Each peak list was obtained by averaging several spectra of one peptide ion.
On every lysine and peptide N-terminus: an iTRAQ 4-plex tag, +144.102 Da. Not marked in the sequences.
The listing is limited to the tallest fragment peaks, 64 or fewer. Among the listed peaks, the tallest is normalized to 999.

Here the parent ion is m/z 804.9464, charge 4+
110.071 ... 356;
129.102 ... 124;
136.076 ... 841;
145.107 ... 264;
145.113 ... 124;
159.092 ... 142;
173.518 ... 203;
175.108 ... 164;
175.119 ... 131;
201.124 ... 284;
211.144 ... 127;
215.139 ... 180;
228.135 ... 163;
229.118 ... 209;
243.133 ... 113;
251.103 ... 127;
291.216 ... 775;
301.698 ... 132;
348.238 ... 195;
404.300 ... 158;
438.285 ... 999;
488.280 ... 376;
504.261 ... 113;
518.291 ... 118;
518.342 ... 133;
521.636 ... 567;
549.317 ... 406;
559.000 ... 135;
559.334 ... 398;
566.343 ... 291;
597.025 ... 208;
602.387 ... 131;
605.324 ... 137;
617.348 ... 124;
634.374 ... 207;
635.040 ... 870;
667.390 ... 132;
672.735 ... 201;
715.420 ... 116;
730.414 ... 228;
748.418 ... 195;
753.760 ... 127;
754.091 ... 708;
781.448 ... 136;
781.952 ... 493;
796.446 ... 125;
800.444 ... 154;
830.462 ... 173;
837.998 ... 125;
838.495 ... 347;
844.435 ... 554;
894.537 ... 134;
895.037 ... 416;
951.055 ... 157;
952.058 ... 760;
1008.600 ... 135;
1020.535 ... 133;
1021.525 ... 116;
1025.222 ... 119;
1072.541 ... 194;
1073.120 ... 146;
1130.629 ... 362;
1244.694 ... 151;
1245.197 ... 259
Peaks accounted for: 291.216 y1; 438.285 y2; 566.343 y3; 844.435 y5; 1072.541 y7; 602.387 b3; 301.698 b3 2+; 488.280 b6 2+; 781.952 b10 2+; 521.636 b10 3+; 838.495 b11 2+; 559.334 b11 3+; 895.037 b12 2+; 597.025 b12 3+; 952.058 b13 2+; 635.040 b13 3+; 1008.600 b14 2+; 672.735 b14 3+; 1073.120 b15 2+; 1130.629 b16 2+; 754.091 b16 3+; 1244.694 b18 2+; 549.317 y3-NH3; 800.444 precursor-H2O 4+; 201.124 int(IS); 215.139 int(EI-CO); 228.135 int(IN); 229.118 int(DL); 243.133 int(EI); 136.076 imm. Y; 145.107 cleaved tag; 1245.197 b18 2+ isotope
Top candidate: ANKPFEISKDLINLEDLDYQFK (prob. 0.99)
Chemical formula: C137[13C]12H234N32[15N]4O42; Calculated mass: 3215.7565 Da; Share of listed intensity explained: 71%; Bonds covered: 14 of 21; From protein: Serine-repeat antigen protein 6 (SERA6, Q9TY96); Protein positions: 395-416; Taxon: Plasmodium falciparum; Order not fixed by the main ion series: A1-K3, P4-E6, I7-D10

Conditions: The sample was sourced from Plasmodium falciparum. Tandem mass spectra were obtained by HCD.